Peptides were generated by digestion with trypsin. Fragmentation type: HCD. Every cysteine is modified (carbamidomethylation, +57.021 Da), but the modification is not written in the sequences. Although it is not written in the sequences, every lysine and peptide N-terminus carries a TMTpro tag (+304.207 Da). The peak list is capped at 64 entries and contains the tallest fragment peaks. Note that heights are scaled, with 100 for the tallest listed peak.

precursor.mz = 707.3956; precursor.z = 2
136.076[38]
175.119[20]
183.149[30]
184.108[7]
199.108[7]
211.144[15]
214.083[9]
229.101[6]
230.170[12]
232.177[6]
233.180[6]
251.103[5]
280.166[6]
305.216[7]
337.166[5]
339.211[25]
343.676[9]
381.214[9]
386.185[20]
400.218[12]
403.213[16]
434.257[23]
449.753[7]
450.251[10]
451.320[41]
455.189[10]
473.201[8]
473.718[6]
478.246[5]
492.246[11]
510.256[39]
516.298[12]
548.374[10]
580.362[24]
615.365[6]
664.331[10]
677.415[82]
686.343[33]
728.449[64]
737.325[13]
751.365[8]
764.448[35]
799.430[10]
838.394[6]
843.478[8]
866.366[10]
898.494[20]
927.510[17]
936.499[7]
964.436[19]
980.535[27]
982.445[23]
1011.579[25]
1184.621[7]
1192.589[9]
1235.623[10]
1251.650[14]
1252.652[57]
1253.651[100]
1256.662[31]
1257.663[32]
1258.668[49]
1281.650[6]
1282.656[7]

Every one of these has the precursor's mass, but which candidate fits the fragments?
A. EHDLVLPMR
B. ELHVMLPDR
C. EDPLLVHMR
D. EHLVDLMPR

A - EHDLVLPMR.

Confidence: 99%
Labelled peaks: 175.119 (y1), 403.213 (y3), 516.298 (y4), 615.365 (y5), 728.449 (y6), 843.478 (y7), 980.535 (y8), 434.257 (b1), 686.343 (b3), 799.430 (b4), 400.218 (b4²⁺), 898.494 (b5), 449.753 (b5²⁺), 1011.579 (b6), 386.185 (y3-NH3), 305.216 (tag ion)